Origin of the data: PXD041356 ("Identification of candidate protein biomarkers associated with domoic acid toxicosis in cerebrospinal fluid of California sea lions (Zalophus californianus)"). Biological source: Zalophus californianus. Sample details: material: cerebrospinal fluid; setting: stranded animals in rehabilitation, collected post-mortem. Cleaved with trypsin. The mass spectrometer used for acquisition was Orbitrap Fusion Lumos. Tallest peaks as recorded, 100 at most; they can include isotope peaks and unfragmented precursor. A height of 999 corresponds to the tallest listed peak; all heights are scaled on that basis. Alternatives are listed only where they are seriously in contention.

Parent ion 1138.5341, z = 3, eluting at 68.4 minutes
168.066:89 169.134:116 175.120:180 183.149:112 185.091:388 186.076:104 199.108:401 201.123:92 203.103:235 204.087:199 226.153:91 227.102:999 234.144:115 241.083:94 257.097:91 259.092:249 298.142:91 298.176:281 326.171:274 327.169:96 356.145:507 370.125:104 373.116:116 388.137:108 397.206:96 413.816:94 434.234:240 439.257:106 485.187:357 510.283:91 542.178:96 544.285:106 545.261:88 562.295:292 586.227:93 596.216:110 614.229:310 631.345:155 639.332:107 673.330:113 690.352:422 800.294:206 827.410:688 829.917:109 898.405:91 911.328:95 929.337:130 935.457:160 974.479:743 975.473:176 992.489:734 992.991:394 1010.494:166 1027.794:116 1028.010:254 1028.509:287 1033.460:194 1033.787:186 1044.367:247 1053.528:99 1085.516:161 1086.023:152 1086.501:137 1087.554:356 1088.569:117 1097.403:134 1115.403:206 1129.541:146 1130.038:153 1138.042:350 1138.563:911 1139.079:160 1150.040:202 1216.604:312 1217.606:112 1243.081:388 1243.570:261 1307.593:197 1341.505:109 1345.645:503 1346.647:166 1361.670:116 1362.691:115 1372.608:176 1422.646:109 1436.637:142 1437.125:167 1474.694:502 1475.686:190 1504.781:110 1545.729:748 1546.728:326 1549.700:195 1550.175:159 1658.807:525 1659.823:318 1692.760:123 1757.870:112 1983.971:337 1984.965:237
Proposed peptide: TTIPEEEEGEEDAPEVLAEEEIFHQQGTTR
Certainty: 90%
Could also be: n/a
Modifications: none
Precursor mass error: +11.0 ppm
Explained intensity: 70%
Protein: Lamin-B1 (LMNB1, A0A6J2E328)
Residues: 548-577
Taxon: Zalophus californianus
Residues the ladder does not order: P4-E5, G9-E10, P14-E15, G27-T29
Identified fragments: y1 at 175.12, b2-H2O at 185.09, int PE-CO at 199.11, b2 at 203.10, int PE at 227.10, int EE-H2O at 241.08, int EE at 259.09, int APE at 298.14, b3-H2O at 298.18, int PEV at 326.17, int PEE at 356.15, int EEE-H2O at 370.13, int EEE at 388.14, int APEV at 397.21, y4 at 434.23, int PEVL at 439.26, int PEEE at 485.19, y9++ at 544.29, y5-NH3 at 545.26, y5 at 562.30, int PEEEE at 614.23, int PEVLAE at 639.33, y11++ at 673.33, y6 at 690.35, y7 at 827.41, y14++ at 829.92, y16-NH3++ at 935.46, y8 at 974.48, y17++ at 992.49, y17++ isotope at 992.99, y18++ at 1028.01, y18++ isotope at 1028.51, y27+++ at 1033.46, y27+++ isotope at 1033.79, y19++ at 1085.52, y19++ isotope at 1086.02, y9 at 1087.55, y20++ at 1150.04, y10 at 1216.60, y10 isotope at 1217.61, y22++ at 1243.08, y23++ at 1307.59, y11 at 1345.65, y11 isotope at 1346.65, y25++ at 1436.64, y12 at 1474.69, y12 isotope at 1475.69, y13 at 1545.73, y13 isotope at 1546.73, y27++ at 1549.70, y14 at 1658.81, y14 isotope at 1659.82, y15 at 1757.87, y17 at 1983.97, y17 isotope at 1984.97